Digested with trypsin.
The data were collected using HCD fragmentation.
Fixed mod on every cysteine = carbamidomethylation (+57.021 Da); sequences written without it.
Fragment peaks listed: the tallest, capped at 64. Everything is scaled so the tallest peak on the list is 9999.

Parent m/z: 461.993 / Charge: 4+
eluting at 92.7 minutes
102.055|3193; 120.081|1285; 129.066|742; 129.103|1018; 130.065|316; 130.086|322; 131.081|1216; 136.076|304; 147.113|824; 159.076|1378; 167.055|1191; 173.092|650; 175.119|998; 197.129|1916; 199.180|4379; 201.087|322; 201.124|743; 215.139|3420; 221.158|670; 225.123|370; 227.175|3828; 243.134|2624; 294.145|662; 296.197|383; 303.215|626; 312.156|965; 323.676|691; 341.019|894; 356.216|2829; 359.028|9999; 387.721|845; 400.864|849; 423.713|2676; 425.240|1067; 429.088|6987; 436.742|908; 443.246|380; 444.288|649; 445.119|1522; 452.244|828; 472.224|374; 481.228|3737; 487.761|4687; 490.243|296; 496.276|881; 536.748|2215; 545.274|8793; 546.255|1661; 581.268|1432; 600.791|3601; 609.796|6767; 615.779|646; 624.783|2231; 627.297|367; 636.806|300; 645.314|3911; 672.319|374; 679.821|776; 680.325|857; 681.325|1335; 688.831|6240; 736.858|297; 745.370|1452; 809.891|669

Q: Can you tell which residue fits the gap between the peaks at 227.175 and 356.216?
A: The distance between the peaks is 129.041, which fits the residue mass of glutamate (E), 129.043.

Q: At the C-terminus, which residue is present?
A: Lysine [K].

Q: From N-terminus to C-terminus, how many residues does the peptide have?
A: 15 residues in total.

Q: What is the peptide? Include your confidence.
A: LLEISAEDAERWERK (0.99)

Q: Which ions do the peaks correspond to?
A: 102.055 E immonium, 129.103 y1-H2O, 130.086 y1-NH3, 131.081 internal SA-CO, 147.113 y1, 159.076 internal SA, 173.092 internal AE-CO, 199.180 a2, 201.087 internal AE, 201.124 internal IS, 215.139 internal LE-CO, 225.123 internal LE-H2O, 227.175 b2, 243.134 internal LE, 303.215 y2, 356.216 b3, 387.721 y5++, 452.244 y6++, 487.761 y7++, 545.274 y8++, 600.791 y9-H2O++, 609.796 y9++, 636.806 y10-NH3++, 645.314 y10++, 679.821 y11-H2O++, 680.325 y11-H2O++ isotope, 688.831 y11++, 736.858 y12-NH3++, 745.370 y12++, 809.891 y13++

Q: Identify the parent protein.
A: Pre-mRNA-splicing factor SYF2 (SYF2, O95926), residues 100 to 114.

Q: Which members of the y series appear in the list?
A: y1, y2, y5, y6, y7, y8, y9, y10, y11, y12 and y13.